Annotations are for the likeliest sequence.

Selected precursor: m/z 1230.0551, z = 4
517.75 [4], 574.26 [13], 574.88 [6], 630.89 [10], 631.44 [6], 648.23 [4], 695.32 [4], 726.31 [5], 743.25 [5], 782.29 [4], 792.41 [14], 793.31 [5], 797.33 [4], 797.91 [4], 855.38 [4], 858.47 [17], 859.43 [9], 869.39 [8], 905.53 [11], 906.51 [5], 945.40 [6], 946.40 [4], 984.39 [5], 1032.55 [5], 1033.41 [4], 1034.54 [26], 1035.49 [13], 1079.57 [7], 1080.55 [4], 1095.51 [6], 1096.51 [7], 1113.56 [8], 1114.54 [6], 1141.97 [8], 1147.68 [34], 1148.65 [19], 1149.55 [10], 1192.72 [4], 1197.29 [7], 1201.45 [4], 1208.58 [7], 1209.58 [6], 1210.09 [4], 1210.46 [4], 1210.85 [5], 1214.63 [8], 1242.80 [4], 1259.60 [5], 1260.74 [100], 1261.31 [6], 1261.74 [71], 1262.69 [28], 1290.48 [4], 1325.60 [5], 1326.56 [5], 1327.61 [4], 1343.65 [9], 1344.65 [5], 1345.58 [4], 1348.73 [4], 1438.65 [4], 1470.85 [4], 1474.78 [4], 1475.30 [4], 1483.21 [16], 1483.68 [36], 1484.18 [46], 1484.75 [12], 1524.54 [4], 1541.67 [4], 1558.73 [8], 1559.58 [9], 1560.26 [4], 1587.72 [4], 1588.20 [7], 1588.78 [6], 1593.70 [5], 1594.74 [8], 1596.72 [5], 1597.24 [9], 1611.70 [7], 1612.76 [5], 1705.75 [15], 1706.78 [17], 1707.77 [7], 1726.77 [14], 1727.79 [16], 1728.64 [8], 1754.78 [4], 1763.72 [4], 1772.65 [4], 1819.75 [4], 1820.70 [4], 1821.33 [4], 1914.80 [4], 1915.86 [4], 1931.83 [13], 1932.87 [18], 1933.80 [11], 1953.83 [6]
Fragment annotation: 648.23 y6 | 858.47 y8 | 945.40 y9 | 1032.55 y10 | 1726.77 y16 | 792.41 b4 | 905.53 b5 | 1034.54 b6 | 1147.68 b7 | 1260.74 b8 | 630.89 b8++ | 1470.85 b10 | 1483.68 b22++ | 1611.70 y15-H2O | 1242.80 b8-H2O | 1343.65 b20-H2O++ | 793.31 b4 13C | 859.43 y8 13C | 906.51 b5 13C | 946.40 y9 13C | 1033.41 y10 13C | 1035.49 b6 13C | 1148.65 b7 13C | 1727.79 y16 13C
Candidate sequences:
  [TMTpro]-NEEDIEIIPIQEEEEEETETNFPEPPQDQESSPIENDSSP, good
Elemental formula: C201[13C]7H315N47[15N]2O88 | Mass error: +1.2 ppm | Intensity explained: 38% | Bond coverage: 12 of 39 | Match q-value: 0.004 | Protein: B-lymphocyte antigen CD20 (MS4A1, P11836) | Residues: 258-297 | Observed mass: 4916.191 Da

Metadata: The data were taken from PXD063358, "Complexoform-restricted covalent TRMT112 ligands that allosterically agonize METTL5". The sample under study is from Homo sapiens. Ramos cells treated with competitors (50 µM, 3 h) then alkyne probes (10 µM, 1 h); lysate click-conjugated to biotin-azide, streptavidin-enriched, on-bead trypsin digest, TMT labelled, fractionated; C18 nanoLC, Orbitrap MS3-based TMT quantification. Conditions of this sample: strain: Ramos; material: cells; extract: streptavidin enrichment of probe-labelled proteins (protein-directed ABPP); method: TMT multiplex, MS3, Orbitrap; multiplexed conditions: DMSO or competitors FWG-1A, FWG-1B, FWG-2A, FWG-2B (50 µM, 3 h) followed by alkyne probes FWG-3A, FWG-3B, FWG-4A, FWG-4B (10 µM, 1 h); fraction: 01. For digestion, trypsin was used. Precursor fragmentation: CID. Low-resolution MS/MS; allow 0.5 m/z on fragment masses.